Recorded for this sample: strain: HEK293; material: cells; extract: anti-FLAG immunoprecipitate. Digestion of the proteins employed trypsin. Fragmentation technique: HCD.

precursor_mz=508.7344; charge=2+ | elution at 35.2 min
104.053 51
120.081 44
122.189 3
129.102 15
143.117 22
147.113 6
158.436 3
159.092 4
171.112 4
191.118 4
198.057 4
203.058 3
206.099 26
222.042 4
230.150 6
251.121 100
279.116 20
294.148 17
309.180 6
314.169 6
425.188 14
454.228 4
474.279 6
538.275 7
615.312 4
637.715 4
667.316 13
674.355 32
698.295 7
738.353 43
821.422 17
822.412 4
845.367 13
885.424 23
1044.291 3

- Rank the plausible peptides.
  MFAEIMM[Oxidation]K
Estimated confidence: fairly high
Competing matches: none found

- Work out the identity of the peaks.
  104.053 = Imm-M | 120.081 = Imm-F | 129.102 = y1-H2O | 147.113 = y1 | 230.150 = y2-CH4SO | 251.121 = a2 | 279.116 = b2 | 294.148 = y2 | 314.169 = int AEI | 425.188 = y3 | 538.275 = y4 | 667.316 = y5 | 674.355 = y6-CH4SO | 738.353 = y6 | 821.422 = y7-CH4SO | 885.424 = y7